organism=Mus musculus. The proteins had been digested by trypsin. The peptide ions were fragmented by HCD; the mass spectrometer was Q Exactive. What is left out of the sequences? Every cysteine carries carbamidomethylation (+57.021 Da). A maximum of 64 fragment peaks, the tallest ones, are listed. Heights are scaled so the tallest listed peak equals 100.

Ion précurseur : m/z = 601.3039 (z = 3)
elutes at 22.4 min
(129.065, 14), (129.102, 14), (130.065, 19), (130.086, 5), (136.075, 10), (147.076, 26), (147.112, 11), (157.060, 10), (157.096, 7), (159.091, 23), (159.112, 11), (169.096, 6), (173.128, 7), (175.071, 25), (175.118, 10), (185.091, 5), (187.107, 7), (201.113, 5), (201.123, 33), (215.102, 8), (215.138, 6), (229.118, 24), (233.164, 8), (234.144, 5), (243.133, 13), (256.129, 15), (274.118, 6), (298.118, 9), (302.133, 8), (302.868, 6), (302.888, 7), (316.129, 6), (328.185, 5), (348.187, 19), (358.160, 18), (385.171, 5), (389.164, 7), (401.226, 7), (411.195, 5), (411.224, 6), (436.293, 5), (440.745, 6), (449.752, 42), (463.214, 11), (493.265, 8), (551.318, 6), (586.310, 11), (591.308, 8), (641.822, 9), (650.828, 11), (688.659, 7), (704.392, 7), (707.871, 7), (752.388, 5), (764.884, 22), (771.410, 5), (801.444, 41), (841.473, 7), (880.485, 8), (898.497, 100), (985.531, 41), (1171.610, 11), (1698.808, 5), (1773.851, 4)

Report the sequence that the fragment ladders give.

Precursor record: m/z 601.3039 | charge 3+ | neutral mass 1800.890 Da.

y series, read from the C-terminus, starting from water plus a proton (19.018):
y1 147.112: +128.094 = K
y2 234.144: +87.032 = S
y? 348.187: +114.043 = a mass that would fit N, or G + G
y? 463.214: +115.027 = D
y? 591.308: +128.094 = K
y? 704.392: +113.084 = L/I
y? 801.444: +97.052 = P
y? 898.497: +97.053 = P
y? 985.531: +87.034 = S
y? 1171.610: +186.079 = W
How far from the last y ion to MH+? 630.29 = residues left unassigned

b series, N-terminal end first, starting from the mass of a proton (1.007):
b2 175.071: +174.064 = a mass that would fit S + S
b4 389.164: +214.093 = a gap consistent with D + V

Across the two ladders, b 389.164 to the complement of y 1171.610: 242.13 = a gap consistent with E + L/I, or K + N

From these steps alone: [174.064 Da][214.093 Da][242.13 Da]WSPPLKD[114.043 Da]SK. L is written for L/I.

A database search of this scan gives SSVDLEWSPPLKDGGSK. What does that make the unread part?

SS weighs 174.064, for the gap of 174.064.
VD weighs 214.095, for the gap of 214.093.
LE weighs 242.127, for the gap of 242.13.
GG weighs 114.043, for the gap of 114.043.
Calculated mass 1800.889 Da; observed 1800.890 Da.

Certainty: almost certain, 99%
Annotation:
129.102  y1-H2O
130.086  y1-NH3
147.076  a2
147.112  y1
157.060  b2-H2O
157.096  internal-SP-CO
159.091  immonium W
159.112  internal-SV-CO
169.096  internal-SV-H2O
175.071  b2
185.091  internal-SP
187.107  internal-SV
201.123  internal-DL-CO
215.102  internal-VD
215.138  internal-LE-CO
229.118  internal-DL
234.144  y2
243.133  internal-LE
256.129  b3-H2O
274.118  internal-WS
298.118  internal-EW-H2O
302.133  internal-SVD
316.129  internal-EW
328.185  internal-VDL
348.187  y4
358.160  internal-DLE
389.164  b4
401.226  y8^2
436.293  internal-PPLK
440.745  y9-H2O^2
449.752  y9^2
463.214  y5
493.265  y10^2
551.318  internal-PPLKD
586.310  y11^2
591.308  y6
641.822  y12-H2O^2
650.828  y12^2
704.392  y7
764.884  y14^2
801.444  y8
880.485  y9-H2O
898.497  y9
985.531  y10
1171.610  y11